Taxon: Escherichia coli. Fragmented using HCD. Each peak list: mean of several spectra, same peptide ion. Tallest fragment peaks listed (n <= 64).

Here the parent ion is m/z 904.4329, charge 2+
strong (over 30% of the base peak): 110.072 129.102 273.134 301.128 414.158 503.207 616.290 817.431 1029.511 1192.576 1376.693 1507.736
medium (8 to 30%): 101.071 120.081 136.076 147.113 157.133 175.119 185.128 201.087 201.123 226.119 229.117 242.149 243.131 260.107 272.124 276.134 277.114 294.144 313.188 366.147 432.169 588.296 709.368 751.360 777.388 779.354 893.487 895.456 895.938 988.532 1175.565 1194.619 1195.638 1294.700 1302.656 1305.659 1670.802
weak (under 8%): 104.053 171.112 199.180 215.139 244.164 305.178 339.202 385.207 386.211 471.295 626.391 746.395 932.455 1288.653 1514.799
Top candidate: HYMALYPDAWLSGQR
Estimated probability: 0.99
Bond coverage: 10 of 14 | Residues the ladder does not order: W10-Q14
Labelled peaks:
301.13 → b2
1029.51 → y9
110.07 → immonium H
273.13 → a2
1507.74 → y13
1192.58 → y10
414.16 → b3-H2O
817.43 → y7
503.21 → b4
616.29 → b5
1376.69 → y12
1305.66 → y11
779.35 → b6
432.17 → b3
588.30 → a5
136.08 → immonium Y
175.12 → y1
1670.80 → y14
751.36 → a6
101.07 → immonium Q
366.15 → int YMA
157.13 → int AL-CO
201.12 → int LS
185.13 → int AL
104.05 → immonium M
932.46 → y8
746.40 → y6